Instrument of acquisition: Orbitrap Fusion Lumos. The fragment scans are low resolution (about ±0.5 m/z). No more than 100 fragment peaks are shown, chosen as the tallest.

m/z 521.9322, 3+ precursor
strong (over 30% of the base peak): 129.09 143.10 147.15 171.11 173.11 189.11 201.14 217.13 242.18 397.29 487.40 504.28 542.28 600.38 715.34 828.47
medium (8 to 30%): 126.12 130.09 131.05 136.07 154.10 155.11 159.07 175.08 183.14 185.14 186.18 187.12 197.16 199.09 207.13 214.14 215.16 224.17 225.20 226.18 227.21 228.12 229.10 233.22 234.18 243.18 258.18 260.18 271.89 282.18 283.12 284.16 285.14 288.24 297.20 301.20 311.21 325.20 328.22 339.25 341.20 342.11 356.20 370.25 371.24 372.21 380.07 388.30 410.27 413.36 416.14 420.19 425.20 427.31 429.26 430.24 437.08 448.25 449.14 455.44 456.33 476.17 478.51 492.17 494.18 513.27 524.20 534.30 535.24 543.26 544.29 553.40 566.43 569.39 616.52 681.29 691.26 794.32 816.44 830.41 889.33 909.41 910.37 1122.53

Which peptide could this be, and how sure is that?
AELQNVDLFHYSK, strong; or EAGLLVPNDVES[+79.9663]LK, very weak

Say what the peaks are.
147.15 is y1, 234.18 is y2, 397.29 is y3, 534.30 is y4, 681.29 is y5, 794.32 is y6, 909.41 is y7, 1122.53 is y9, 201.14 is b2, 328.22 is b6(2+), 129.09 is y1-H2O, 183.14 is b2-H2O, 425.20 is b4-NH3, 173.11 is a2, 455.44 is y7(2+) or y11(3+), 136.07 is immonium Y, 910.37 is y7 iso1

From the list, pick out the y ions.
y1, y2, y3, y4, y5, y6, y7 and y9.

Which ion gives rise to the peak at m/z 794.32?
m/z 794.32: y6, the last 6 residues (LFHYSK), charge 1+.